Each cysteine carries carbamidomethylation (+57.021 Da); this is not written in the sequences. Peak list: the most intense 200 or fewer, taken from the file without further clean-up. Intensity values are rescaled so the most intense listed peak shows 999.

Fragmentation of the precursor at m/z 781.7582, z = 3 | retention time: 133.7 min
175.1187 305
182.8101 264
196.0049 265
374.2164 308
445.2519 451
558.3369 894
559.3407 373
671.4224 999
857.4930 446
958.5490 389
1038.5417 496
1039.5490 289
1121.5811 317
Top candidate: IGIAGHNLFDIAYTWLLAQAR, 90%
Modifications: none
Elemental formula: C110H167N29O28
Monoisotopic mass: 2342.2535 Da
Mass error: -0.3 ppm
Backbone bonds with an ion: 8 of 20
Fragment ions: y1 (175.1187), y3 (374.2164), y4 (445.2519), y5 (558.3369), y6 (671.4224), y7 (857.4930), y8 (958.5490), b10 (1038.5417), y5 13C (559.3407), b10 13C (1039.5490)

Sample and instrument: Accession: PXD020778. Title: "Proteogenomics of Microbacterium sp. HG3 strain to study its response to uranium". The biological source of the sample is Microbacterium sp. The enzyme used for digestion was trypsin. The measurements were made on Q Exactive HF.